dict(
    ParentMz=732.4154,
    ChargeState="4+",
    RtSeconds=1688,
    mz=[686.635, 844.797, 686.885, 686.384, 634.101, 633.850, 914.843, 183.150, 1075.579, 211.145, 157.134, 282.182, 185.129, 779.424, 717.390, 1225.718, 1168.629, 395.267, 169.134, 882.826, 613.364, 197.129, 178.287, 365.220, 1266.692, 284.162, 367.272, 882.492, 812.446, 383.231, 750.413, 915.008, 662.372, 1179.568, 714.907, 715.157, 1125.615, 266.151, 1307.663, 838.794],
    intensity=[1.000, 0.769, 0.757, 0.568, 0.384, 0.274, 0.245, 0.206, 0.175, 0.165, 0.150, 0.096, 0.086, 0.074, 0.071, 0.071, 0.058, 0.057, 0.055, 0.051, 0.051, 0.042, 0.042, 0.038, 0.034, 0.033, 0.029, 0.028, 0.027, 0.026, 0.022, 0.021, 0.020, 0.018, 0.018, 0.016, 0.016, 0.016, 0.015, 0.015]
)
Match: ALPLPVSVPSHC[Carbamidomethyl]ALMKPAADKLAVELAK
How sure: fairly high
Modified residues: carbamidomethylation on C12; Calculated mass: 2925.6184 Da; Precursor error: +4.8 ppm; Explained intensity: 77%; Protein match: Malonyl CoA-acyl carrier protein transacylase (fabD, Q8X8I7); Protein's organism: Escherichia coli; Observed mass: 2925.632 Da
Annotated peaks: y12+ = 1225.718, y12++ = 613.364, y17++ = 915.008, y20++ = 1075.579, y20+++ = 717.390, y21+++ = 750.413, y22++ = 1168.629, y22+++ = 779.424, y23+++ = 812.446, y24++ = 1266.692, y24+++ = 844.797, y25+++ = 882.492, y26+++ = 914.843, y26++++ = 686.384, b2+ = 185.129, b3+ = 282.182, b4+ = 395.267, a2+ = 157.134, a4+ = 367.272, internal-PVS-H2O = 266.151, internal-PVS = 284.162, internal-PVSV = 383.231, y26++++ isotope = 686.635, y26++++ 2nd isotope = 686.885, y25+++ isotope = 882.826

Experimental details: Organism(s): Escherichia coli. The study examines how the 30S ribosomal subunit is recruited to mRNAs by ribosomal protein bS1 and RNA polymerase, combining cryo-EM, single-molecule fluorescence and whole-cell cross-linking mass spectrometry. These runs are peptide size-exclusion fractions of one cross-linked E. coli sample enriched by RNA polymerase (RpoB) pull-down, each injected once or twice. Protein digestion was performed with trypsin. MS instrument: Orbitrap Fusion Lumos | fragmentation: HCD.